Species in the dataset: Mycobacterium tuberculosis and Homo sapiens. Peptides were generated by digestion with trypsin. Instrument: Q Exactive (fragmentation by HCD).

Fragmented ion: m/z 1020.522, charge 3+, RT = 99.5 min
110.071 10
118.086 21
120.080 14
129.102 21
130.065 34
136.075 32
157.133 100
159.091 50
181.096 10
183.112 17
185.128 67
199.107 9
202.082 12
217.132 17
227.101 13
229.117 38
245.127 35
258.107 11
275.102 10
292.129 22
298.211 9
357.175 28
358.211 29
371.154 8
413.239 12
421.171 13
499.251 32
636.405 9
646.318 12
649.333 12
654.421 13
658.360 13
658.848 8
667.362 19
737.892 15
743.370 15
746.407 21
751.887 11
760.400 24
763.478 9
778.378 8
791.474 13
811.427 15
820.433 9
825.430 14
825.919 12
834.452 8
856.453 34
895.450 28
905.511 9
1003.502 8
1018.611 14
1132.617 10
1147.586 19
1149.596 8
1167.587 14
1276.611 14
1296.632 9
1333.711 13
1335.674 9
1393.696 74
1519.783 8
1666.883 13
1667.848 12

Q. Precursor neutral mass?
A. 3058.544 Da, where the mass equals 3 times (m/z − 1.00728).

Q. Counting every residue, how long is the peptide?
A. Its length is 26 residues.

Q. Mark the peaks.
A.
imm H	110.07
y1	118.09
imm F	120.08
imm Y	136.08
a2	157.13
imm W	159.09
b2	185.13
int. PE-28	199.11
int. NS	202.08
int. FP-28	217.13
int. PE	227.10
y2-18	229.12
int. FP	245.13
int. QE	258.11
int. YQ	292.13
b3	298.21
y3-18	357.18
int. PFI	358.21
int. PEGS	371.15
b4	413.24
int. YQE	421.17
int. PEGSK	499.25
b6-18	636.41
int. PFIYQ	649.33
b6	654.42
b12-18^2	658.36
b12-17^2	658.85
b12^2	667.36
b13-17^2	751.89
b13^2	760.40
a7	763.48
int. PFIYQE	778.38
b7	791.47
b14-17^2	825.43
y7	895.45
b8	905.51
b9	1018.61
y10-18	1149.60
y10	1167.59
y11	1296.63
b12	1333.71
y12	1393.70
b13	1519.78
b14	1666.88

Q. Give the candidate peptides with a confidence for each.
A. AILDKLHNLNSNWFPEGSKPFIYQEV (confident, 99%)

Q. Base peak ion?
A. The peak at m/z 157.133 is a2: the first 2 residues (AI), charge 1+, minus CO.

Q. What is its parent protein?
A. Alpha-amylase 1A (AMY1A, P0DUB6, Homo sapiens), residues 224 to 249.

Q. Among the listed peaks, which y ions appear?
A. y1, y7, y10, y11 and y12.

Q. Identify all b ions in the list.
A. b2, b3, b4, b6, b7, b8, b9, b12, b13 and b14.